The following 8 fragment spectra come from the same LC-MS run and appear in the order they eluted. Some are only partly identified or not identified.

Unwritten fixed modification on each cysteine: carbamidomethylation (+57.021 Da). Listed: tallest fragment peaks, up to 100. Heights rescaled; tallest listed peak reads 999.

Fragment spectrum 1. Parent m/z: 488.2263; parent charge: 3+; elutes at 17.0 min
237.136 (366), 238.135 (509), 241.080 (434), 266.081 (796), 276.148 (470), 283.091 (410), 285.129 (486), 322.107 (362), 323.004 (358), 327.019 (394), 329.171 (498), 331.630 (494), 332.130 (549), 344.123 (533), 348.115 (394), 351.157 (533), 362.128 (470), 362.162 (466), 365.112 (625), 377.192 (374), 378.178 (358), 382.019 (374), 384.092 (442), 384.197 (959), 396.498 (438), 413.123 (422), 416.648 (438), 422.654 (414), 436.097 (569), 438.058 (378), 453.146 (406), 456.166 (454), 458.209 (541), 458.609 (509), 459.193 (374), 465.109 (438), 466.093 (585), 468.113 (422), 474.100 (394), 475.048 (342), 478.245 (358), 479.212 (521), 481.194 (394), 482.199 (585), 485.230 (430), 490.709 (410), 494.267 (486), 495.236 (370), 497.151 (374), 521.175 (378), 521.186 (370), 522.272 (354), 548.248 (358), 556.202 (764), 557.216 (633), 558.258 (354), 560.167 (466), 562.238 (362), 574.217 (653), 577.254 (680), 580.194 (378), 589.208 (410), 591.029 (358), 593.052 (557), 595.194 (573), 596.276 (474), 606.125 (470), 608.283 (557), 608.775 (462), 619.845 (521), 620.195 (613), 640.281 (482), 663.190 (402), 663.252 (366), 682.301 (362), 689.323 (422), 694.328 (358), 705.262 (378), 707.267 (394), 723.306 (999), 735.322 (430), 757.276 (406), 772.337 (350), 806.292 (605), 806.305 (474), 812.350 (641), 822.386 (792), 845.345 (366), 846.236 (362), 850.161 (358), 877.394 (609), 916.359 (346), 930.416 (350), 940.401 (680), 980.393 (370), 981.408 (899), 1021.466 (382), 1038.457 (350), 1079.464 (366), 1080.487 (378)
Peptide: VFHVHSDFSMEK
Match confidence: fairly high
Ions assigned:
980.39 y8
490.71 y8++
1079.46 y9
608.78 y10++
682.30 y11++
384.20 b3
822.39 b7
485.23 b8++
482.20 y8-NH3++
1038.46 b9-H2O

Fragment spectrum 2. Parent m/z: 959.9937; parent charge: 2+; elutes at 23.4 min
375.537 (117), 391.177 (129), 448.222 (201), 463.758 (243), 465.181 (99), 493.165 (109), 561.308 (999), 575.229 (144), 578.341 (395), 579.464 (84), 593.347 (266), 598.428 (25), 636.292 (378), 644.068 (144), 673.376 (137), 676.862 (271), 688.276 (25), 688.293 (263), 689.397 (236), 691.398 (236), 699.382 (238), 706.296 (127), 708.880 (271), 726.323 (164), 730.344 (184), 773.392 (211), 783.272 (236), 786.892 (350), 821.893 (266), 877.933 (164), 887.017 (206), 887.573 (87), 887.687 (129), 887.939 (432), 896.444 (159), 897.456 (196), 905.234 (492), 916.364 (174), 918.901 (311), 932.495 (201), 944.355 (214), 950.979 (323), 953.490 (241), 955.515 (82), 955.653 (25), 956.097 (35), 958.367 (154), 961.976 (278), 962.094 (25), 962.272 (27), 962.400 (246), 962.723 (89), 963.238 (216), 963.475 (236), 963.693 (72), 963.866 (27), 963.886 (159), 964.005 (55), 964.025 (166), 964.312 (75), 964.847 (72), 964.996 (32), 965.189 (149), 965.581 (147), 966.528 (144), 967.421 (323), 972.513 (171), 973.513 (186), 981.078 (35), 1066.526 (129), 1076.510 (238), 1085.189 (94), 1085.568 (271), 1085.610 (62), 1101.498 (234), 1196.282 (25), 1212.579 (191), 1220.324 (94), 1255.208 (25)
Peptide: RYAGLKPGELPTCESLK
Match confidence: high
Ions assigned:
636.29 y5
1076.51 y9
448.22 b4
561.31 b5
689.40 b6
972.51 b9
1085.61 b10
786.89 b14++
1212.58 y11-H2O
821.89 b15-NH3++
877.93 b16-H2O++
950.98 prec-H2O++
973.51 b9 M+1

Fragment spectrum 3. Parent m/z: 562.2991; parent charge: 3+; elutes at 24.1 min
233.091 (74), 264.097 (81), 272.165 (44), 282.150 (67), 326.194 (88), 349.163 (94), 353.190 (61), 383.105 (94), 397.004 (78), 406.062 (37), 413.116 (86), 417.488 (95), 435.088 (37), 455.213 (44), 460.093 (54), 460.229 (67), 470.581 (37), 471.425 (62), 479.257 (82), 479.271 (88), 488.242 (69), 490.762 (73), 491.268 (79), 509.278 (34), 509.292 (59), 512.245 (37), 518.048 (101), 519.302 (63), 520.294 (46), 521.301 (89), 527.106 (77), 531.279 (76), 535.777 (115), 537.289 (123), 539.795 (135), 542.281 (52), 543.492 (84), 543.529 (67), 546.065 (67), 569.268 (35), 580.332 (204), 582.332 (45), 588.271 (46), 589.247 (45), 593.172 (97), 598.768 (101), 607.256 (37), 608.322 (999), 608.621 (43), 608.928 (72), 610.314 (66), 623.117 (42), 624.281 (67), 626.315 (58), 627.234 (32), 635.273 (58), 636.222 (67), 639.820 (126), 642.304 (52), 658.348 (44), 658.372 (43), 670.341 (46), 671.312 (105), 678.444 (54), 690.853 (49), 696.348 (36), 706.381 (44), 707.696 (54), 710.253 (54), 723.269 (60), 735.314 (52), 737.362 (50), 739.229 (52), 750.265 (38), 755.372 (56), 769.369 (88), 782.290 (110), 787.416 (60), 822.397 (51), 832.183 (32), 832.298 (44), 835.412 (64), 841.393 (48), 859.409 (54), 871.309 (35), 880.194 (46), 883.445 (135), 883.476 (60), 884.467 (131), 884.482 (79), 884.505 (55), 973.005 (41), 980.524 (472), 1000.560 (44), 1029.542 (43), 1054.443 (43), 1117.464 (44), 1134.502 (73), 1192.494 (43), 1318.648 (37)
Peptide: RPPWAPPPQHNFLK
Match confidence: high
Ions assigned:
521.30 y4
658.37 y5
883.48 y7
980.52 y8
490.76 y8++
537.29 b4
608.32 b5
353.19 b6++
639.82 b11++
509.29 a4
580.33 a5
624.28 internal-PQHNF
737.36 internal-PQHNFL
491.27 y8++ M+1

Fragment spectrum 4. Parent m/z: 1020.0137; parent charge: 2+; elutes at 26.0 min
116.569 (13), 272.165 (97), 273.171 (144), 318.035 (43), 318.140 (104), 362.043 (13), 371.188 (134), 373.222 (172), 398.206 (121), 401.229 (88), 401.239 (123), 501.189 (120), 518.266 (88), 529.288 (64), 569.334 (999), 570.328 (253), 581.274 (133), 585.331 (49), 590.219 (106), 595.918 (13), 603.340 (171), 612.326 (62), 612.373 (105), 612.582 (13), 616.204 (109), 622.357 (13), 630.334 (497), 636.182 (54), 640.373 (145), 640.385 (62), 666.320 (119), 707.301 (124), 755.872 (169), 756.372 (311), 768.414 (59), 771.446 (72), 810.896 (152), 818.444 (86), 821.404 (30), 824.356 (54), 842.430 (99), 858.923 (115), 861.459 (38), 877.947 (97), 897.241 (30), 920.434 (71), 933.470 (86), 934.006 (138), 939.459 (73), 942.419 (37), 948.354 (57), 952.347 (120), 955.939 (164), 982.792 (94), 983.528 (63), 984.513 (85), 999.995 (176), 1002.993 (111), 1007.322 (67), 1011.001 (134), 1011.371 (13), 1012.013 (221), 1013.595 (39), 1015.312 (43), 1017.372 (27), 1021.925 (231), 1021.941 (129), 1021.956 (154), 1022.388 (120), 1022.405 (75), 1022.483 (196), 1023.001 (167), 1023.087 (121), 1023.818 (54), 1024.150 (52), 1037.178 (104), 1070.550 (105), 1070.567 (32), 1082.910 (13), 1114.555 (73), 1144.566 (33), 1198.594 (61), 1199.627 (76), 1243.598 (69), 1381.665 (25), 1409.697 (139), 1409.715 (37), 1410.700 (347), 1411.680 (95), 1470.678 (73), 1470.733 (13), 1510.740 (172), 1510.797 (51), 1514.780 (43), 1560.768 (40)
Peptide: SSLIQTPNQSSQQAPVTPR
Match confidence: high
Ions assigned:
272.17 y2
373.22 y3
569.33 y5
640.37 y6
983.53 y9
1070.57 y10
1198.59 y11
1409.72 y13
1510.74 y14
755.87 y14++
401.24 b4
529.29 b5
630.33 b6
1470.73 b14
622.36 y6-H2O
810.90 y15-H2O++
612.33 b6-H2O
1381.67 b13-H2O
1011.00 prec-H2O++

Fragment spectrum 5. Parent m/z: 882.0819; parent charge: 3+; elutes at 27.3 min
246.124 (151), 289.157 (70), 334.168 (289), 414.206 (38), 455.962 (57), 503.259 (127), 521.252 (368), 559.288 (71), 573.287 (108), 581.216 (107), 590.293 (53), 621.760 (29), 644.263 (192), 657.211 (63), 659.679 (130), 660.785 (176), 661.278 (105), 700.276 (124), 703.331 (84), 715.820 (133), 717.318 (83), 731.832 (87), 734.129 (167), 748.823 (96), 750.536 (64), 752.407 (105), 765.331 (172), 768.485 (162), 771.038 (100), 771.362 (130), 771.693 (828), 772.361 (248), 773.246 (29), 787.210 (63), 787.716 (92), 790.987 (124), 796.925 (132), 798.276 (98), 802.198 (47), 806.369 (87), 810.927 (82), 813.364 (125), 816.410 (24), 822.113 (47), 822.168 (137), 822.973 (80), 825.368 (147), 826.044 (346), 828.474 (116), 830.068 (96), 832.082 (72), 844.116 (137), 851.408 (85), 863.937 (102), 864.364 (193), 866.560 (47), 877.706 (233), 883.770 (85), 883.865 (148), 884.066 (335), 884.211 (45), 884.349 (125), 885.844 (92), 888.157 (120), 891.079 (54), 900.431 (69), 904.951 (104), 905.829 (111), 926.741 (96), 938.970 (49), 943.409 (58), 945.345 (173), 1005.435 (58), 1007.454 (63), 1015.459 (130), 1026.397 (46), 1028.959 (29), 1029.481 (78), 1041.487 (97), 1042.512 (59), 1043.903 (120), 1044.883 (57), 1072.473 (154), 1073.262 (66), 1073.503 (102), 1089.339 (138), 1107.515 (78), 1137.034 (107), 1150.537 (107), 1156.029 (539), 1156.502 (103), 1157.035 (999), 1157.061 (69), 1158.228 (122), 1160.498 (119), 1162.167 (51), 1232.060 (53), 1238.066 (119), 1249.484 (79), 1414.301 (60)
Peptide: GIYPASNQLDRDCLPEQQQQQR
Match confidence: low
Ions assigned:
559.29 y4
1041.49 y8
521.25 y8++
1156.03 y19++
334.17 b3
703.33 b7
1107.52 b19++
414.21 y3-NH3

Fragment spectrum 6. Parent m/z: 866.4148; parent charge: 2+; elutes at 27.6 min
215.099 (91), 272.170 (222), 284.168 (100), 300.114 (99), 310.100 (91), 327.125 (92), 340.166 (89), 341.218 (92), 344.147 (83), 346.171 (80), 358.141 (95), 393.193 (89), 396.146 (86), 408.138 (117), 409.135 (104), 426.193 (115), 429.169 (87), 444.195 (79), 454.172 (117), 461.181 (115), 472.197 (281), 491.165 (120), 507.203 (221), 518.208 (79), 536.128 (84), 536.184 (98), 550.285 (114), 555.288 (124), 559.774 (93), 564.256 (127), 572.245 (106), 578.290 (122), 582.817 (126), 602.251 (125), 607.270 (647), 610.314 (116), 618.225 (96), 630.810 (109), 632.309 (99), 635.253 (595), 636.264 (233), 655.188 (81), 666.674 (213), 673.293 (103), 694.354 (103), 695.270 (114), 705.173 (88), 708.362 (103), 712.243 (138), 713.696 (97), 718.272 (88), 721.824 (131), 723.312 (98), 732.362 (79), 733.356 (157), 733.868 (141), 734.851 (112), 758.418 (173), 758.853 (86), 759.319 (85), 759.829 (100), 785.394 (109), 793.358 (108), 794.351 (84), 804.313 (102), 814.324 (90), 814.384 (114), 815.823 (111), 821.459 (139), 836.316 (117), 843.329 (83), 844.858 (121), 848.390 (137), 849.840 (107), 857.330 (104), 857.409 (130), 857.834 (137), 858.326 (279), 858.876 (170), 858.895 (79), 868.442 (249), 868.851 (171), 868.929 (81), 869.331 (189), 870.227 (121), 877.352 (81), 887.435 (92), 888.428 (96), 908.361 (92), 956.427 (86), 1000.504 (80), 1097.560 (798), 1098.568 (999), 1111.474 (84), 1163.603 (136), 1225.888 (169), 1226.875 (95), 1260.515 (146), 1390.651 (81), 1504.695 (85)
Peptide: VQDEYPQFQEALHK
Match confidence: fairly high
Ions assigned:
284.17 y2
1000.50 y8
1097.56 y9
630.81 y10++
1504.70 y12
472.20 b4
635.25 b5
793.36 b13++
708.36 y6-NH3
618.23 b5-NH3
843.33 b7-NH3
857.41 prec-H2O++
1098.57 y9 M+1

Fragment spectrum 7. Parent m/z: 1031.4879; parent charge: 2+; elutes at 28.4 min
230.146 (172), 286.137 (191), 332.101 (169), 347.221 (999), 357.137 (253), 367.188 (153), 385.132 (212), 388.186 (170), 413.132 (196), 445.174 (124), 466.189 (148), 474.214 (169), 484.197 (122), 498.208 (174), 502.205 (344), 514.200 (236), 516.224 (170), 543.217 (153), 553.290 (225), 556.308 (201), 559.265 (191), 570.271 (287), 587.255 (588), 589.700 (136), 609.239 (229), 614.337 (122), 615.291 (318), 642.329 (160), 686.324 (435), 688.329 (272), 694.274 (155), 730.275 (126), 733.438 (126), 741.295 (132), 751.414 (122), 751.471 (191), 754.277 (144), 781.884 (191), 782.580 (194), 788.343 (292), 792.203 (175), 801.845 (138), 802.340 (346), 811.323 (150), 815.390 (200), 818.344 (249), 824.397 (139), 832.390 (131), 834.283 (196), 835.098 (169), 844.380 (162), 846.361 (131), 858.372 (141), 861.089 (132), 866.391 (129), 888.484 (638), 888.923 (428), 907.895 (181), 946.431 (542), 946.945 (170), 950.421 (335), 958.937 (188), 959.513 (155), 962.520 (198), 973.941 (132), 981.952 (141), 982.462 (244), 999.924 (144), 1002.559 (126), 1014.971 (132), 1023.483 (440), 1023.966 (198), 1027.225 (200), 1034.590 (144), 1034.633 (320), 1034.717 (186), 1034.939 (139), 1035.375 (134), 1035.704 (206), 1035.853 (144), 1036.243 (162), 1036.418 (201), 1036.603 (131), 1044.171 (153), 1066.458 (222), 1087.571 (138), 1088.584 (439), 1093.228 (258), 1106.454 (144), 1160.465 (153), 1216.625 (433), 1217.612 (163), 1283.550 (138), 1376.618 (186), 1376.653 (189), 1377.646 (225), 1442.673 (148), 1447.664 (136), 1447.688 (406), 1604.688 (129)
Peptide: VADSELACEQAHQYLVTK
Match confidence: high
Ions assigned:
347.22 y3
751.41 y6
888.48 y7
959.51 y8
1087.57 y9
1216.63 y10
1376.65 y11
1447.69 y12
888.92 y15++
946.43 y16++
981.95 y17++
286.14 b3
502.21 b5
615.29 b6
686.32 b7
846.36 b8
801.85 b14++
858.37 b15++
907.90 b16++
230.15 y2-H2O
733.44 y6-H2O
484.20 b5-H2O
474.21 a5
982.46 y17++ M+1
1377.65 y11 M+1

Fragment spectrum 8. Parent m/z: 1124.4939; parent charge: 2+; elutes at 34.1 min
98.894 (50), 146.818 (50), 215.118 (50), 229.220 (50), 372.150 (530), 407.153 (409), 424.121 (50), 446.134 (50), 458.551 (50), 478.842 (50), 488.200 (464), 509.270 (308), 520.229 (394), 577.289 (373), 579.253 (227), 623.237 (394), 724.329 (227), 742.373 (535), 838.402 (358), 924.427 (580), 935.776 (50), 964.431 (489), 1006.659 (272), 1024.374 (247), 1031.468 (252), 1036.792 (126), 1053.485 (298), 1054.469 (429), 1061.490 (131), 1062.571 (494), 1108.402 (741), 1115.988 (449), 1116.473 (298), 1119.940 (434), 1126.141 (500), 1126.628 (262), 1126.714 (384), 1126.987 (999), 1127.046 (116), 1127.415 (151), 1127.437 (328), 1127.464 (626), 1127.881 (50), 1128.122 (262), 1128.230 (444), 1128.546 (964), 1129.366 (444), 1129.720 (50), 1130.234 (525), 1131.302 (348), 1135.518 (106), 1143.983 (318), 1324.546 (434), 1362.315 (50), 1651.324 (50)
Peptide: WHYNEQSLHESLFGEESR
Match confidence: fairly high
Ions assigned:
520.23 y4
724.33 y6
924.43 y8
1053.49 y9
1031.47 y17++
1324.55 b10
1115.99 prec-NH3++

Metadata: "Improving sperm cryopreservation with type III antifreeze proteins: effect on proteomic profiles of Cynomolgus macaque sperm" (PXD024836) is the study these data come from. The sample: organism: Macaca fascicularis; material: sperm. The digestion used trypsin. Tandem mass spectra were obtained on timsTOF Pro.